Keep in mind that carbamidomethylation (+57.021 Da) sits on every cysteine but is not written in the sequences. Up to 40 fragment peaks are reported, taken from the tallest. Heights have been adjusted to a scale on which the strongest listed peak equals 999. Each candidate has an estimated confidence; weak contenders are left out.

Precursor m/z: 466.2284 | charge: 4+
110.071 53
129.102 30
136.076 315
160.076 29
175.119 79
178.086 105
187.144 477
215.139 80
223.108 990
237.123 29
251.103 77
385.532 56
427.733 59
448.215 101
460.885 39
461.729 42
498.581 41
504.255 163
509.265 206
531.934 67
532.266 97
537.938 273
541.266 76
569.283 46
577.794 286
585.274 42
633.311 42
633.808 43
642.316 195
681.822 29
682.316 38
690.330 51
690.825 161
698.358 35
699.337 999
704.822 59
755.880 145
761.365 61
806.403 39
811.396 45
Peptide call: SYTLNEHYRLHSGER
Chance of being right: 99%
Mods: none
Monoisotopic mass: 1860.8867 Da
Precursor mass error: -1.2 ppm
Annotated peaks:
110.071 53 imm. H
129.102 30 ?
136.076 315 imm. Y
160.076 29 ?
175.119 79 y1
178.086 105 ?
187.144 477 int. TL-CO
215.139 80 int. TL
223.108 990 a2
237.123 29 ?
251.103 77 b2
385.532 56 y9(3+)
427.733 59 y7(2+)
448.215 101 y4
460.885 39 ?
461.729 42 precursor-H2O(4+)
498.581 41 ?
504.255 163 y12(3+)
509.265 206 y8(2+)
531.934 67 ?
532.266 97 ?
537.938 273 y13(3+)
541.266 76 ?
569.283 46 y9-NH3(2+)
577.794 286 y9(2+)
585.274 42 y5
633.311 42 y10-H2O(2+)
633.808 43 y10-NH3(2+)
642.316 195 y10(2+)
681.822 29 ?
682.316 38 ?
690.330 51 y11-H2O(2+)
690.825 161 y11-NH3(2+)
698.358 35 y6
699.337 999 y11(2+)
704.822 59 ?
755.880 145 y12(2+)
761.365 61 ?
806.403 39 y13(2+)
811.396 45 ?

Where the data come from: Sample details: run type: standard. How were the ions fragmented? By HCD. Material: synthetic peptides.